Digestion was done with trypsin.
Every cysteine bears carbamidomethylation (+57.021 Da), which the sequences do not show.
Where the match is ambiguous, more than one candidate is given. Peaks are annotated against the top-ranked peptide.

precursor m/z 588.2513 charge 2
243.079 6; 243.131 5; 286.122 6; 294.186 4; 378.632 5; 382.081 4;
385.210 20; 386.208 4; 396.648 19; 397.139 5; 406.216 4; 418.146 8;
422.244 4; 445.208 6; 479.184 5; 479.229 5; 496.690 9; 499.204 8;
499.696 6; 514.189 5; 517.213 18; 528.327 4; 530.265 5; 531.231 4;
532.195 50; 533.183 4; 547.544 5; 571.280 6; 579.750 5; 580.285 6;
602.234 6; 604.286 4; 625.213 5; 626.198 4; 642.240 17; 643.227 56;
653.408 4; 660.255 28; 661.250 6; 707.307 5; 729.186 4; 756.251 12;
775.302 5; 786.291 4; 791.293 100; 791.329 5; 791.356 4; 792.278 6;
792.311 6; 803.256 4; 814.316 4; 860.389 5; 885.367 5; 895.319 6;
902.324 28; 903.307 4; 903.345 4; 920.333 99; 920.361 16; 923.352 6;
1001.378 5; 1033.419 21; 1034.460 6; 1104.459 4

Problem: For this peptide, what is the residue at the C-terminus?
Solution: Arginine, written R.

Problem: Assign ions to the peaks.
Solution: [(418.146, "y2 +Y[+79.9663]R"), (532.195, "y3 +N"), (660.255, "y4 +Q"), (791.293, "y5 +M"), (920.333, "y6 +E"), (1033.419, "y7 +L"), (517.213, "y7^2"), (1104.459, "y8 +A"), (385.210, "b4"), (1001.378, "b8"), (642.240, "y4-H2O"), (643.227, "y4-NH3"), (902.324, "y6-H2O"), (903.307, "y6-NH3")]

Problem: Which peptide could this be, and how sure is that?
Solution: AALEMQNY[+79.9663]R
ID confidence: 99%

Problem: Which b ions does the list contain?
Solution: b4 and b8.